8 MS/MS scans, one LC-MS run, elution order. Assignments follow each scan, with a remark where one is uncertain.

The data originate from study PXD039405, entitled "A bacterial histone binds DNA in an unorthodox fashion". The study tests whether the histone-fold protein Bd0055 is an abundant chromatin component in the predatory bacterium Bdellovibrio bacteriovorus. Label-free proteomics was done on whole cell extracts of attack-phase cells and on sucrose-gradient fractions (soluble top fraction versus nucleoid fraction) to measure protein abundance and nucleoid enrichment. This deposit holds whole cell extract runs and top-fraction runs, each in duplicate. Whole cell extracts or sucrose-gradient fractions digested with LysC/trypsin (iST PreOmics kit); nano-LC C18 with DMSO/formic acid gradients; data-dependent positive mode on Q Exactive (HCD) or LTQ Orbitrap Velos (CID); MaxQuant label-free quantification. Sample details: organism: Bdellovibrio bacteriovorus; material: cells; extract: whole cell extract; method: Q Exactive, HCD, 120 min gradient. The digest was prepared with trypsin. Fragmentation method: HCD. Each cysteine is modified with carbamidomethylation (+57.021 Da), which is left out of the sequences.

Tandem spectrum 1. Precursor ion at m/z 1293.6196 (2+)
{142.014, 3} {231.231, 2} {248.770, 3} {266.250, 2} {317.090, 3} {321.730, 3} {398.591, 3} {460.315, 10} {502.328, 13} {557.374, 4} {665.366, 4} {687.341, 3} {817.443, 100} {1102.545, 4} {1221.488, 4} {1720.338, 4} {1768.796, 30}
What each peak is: nothing assigned
Leading candidate: none found

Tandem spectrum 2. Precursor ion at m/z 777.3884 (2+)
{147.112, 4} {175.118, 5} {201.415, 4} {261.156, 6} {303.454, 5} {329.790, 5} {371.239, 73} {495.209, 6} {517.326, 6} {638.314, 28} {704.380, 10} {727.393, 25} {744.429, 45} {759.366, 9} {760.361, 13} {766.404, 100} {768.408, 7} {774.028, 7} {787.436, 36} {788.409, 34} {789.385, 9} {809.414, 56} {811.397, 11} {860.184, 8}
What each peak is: nothing assigned
Leading candidate: no confident match

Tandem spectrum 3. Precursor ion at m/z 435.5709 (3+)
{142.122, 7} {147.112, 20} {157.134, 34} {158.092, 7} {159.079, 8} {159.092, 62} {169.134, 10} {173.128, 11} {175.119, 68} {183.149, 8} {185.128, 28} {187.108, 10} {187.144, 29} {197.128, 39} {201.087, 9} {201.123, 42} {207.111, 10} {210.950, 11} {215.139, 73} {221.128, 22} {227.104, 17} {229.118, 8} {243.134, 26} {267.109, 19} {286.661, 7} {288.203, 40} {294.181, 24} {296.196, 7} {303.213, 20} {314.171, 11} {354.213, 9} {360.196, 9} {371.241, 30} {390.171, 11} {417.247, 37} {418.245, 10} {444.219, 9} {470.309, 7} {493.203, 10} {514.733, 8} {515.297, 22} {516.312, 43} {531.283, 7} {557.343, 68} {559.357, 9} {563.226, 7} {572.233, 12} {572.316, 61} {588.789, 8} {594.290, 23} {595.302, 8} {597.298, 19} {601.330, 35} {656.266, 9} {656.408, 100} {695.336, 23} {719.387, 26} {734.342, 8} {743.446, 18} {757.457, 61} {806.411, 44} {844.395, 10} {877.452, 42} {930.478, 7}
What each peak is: nothing assigned
Leading candidate: unknown

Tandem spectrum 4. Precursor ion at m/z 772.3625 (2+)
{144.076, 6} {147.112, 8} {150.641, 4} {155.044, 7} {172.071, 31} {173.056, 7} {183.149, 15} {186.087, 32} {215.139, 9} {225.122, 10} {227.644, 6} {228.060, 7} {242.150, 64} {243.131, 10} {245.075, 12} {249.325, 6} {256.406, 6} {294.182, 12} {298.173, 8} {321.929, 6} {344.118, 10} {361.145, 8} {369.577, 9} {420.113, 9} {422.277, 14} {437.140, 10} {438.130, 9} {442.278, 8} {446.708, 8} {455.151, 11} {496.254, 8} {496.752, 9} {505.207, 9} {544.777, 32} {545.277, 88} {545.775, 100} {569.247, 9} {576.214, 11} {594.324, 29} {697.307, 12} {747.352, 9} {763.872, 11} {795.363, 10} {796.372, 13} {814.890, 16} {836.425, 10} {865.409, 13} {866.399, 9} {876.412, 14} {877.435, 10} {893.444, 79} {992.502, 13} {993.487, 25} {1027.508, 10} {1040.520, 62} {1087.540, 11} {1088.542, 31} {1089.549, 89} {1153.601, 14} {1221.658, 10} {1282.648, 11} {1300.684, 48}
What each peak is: nothing assigned
Leading candidate: unidentified

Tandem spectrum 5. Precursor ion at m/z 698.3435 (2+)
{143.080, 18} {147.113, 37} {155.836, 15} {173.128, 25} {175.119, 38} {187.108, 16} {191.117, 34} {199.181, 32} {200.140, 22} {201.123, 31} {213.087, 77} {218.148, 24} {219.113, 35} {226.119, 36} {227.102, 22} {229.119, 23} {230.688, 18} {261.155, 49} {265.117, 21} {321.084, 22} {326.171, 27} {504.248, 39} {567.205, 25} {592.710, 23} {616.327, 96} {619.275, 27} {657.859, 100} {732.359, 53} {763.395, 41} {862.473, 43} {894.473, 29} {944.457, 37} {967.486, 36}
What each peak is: nothing assigned
Leading candidate: no peptide assigned

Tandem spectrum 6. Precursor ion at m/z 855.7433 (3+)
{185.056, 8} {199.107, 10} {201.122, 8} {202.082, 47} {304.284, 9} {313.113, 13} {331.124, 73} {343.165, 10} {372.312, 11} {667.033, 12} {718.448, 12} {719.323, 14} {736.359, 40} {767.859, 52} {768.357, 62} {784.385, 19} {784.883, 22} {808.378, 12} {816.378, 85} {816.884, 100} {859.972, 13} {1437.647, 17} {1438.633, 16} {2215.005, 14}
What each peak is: nothing assigned
Leading candidate: unidentified

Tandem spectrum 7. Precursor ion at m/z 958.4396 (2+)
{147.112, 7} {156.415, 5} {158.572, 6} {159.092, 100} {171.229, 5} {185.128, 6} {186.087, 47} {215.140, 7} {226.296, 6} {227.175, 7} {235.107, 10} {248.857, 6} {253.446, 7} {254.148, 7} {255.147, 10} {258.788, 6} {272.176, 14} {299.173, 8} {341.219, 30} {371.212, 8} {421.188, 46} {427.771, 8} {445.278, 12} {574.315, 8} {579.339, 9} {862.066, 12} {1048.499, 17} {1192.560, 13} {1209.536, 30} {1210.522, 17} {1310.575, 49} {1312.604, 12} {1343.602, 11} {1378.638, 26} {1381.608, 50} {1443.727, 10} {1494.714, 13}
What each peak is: nothing assigned
Leading candidate: none found

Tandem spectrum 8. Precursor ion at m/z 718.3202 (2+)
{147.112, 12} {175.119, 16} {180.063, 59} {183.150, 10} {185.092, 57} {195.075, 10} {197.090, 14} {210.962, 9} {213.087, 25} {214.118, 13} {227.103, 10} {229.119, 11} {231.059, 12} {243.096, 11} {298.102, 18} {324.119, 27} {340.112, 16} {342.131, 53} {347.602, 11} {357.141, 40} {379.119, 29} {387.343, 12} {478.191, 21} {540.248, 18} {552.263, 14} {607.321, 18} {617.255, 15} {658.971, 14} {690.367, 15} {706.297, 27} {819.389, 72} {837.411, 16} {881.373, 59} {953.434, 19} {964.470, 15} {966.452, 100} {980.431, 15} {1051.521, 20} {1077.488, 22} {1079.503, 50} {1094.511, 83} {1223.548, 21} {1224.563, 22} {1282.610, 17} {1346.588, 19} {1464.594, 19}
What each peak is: nothing assigned
Leading candidate: no confident match